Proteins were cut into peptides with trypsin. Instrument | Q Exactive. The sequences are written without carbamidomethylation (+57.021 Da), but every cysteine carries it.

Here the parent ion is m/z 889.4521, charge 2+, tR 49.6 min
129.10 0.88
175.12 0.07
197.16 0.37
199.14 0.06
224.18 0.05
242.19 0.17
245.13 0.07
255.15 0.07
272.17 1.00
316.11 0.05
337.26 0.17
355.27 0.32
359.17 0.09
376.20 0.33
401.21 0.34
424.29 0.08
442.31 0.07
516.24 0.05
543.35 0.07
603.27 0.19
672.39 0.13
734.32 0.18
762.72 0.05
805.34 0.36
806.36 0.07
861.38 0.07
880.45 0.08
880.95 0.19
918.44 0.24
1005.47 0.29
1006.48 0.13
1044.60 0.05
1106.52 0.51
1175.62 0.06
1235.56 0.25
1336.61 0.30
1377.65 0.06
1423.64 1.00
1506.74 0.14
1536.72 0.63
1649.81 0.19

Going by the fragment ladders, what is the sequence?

Precursor: m/z 889.4521; charge: 2+; neutral mass: 1776.890 Da.

The y series goes from the C-terminus, and its starting value is water plus a proton (19.018):
y1 175.12: +156.10 = R
y2 272.17: +97.05 = P
y3 401.21: +129.04 = E
y4 516.24: +115.03 = D
y5 603.27: +87.03 = S
y6 734.32: +131.05 = M
y7 805.34: +71.02 = A
y8 918.44: +113.10 = L/I
y9 1005.47: +87.03 = S
y10 1106.52: +101.05 = T
y11 1235.56: +129.04 = E
y12 1336.61: +101.05 = T
y13 1423.64: +87.03 = S
y14 1536.72: +113.08 = L/I
y15 1649.81: +113.09 = L/I
Last y -> MH+ (whole peptide): 128.09 = K

Start at 1.007 (a proton) and follow the b series from the N-terminus:
b2 242.19: +241.18 = a gap consistent with K + L/I
b3 355.27: +113.08 = L/I
b4 442.31: +87.04 = S
b5 543.35: +101.04 = T
b6 672.39: +129.04 = E
b 1044.60: +372.21 = residues not identified by this step
b 1175.62: +131.02 = M

The match is the peptide KLLSTETSLAMSDEPR. Its calculated mass is 1776.893 Da. The mass differences alone cannot distinguish L from I.

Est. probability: 99%
Identified fragments: 175.12 y1 | 272.17 y2 | 401.21 y3 | 516.24 y4 | 603.27 y5 | 734.32 y6 | 805.34 y7 | 918.44 y8 | 1005.47 y9 | 1106.52 y10 | 1235.56 y11 | 1336.61 y12 | 1423.64 y13 | 1536.72 y14 | 1649.81 y15 | 242.19 b2 | 355.27 b3 | 442.31 b4 | 543.35 b5 | 672.39 b6 | 1044.60 b10 | 1175.62 b11 | 1506.74 b14 | 255.15 y2-NH3 | 224.18 b2-H2O | 337.26 b3-H2O | 424.29 b4-H2O | 880.45 parent-H2O++ | 880.95 parent-NH3++